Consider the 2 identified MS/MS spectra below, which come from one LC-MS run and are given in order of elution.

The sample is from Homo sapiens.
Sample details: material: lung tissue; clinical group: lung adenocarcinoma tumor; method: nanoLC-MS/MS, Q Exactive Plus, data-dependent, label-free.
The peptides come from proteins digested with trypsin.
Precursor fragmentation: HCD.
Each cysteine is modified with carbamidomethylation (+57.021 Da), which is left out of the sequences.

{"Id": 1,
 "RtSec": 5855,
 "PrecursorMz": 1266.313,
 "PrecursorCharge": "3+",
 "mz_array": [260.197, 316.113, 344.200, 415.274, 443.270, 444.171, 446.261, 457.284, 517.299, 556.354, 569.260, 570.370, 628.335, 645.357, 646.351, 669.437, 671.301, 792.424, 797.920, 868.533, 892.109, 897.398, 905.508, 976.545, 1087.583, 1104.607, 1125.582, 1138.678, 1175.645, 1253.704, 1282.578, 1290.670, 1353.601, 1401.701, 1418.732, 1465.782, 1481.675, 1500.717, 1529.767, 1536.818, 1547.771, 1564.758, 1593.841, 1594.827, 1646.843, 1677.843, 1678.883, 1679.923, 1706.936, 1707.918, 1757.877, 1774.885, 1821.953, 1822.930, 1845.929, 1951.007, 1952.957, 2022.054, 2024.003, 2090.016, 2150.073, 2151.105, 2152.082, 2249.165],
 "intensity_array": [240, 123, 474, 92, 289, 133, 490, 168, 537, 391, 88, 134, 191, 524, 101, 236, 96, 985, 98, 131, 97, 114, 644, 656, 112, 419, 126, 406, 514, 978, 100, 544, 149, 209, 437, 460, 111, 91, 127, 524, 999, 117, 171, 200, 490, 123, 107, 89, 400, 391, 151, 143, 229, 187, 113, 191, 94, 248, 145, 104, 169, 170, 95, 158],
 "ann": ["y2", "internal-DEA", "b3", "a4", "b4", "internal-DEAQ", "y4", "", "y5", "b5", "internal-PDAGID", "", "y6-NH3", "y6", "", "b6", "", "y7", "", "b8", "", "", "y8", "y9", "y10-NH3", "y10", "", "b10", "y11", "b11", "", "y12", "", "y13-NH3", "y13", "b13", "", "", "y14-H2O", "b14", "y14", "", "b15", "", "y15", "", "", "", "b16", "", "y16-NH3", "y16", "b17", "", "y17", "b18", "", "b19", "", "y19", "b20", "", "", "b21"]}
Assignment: MLVVLLQANRDPDAGIDEAQVEQDAQALFQAGELK with an M+1 precursor (confidence 85%); other (confidence 15%)
Modified residues: none | Formula: C164H267N45O56S | Calculated monoisotopic mass: 3794.9149 Da | Share of listed intensity explained: 82% | Cleavages seen: 27 of 34

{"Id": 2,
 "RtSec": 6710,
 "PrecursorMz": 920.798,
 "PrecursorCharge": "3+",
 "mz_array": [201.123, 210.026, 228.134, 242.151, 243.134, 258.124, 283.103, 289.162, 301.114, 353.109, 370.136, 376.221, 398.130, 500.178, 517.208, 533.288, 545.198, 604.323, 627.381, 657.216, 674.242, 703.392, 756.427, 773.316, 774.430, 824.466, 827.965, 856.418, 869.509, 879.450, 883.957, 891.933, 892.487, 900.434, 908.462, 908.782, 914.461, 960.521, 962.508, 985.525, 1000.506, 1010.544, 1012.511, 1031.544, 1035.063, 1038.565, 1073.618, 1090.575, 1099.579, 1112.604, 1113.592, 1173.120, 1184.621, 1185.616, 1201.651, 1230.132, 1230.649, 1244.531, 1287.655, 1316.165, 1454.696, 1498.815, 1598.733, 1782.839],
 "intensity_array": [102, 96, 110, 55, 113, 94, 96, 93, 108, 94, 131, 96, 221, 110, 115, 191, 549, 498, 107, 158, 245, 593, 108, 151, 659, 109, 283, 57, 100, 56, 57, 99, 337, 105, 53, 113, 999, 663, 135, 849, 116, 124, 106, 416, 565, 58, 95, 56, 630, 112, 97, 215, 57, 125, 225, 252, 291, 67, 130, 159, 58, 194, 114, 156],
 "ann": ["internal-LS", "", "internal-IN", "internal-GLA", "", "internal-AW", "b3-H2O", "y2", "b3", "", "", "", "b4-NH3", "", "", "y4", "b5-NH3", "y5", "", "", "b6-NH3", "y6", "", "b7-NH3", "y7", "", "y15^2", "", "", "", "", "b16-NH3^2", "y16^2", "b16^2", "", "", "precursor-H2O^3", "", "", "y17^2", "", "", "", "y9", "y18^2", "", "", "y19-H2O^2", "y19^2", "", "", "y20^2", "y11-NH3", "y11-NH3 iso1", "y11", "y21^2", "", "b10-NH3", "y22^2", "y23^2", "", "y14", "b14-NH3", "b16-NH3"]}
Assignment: QGDNFEVWERPLSGLAWAVAMINR with an M+1 precursor (confidence 90%)
Modified residues: none | Formula: C124H187N35O35S | Calculated monoisotopic mass: 2758.3650 Da | Share of listed intensity explained: 74% | Cleavages seen: 18 of 23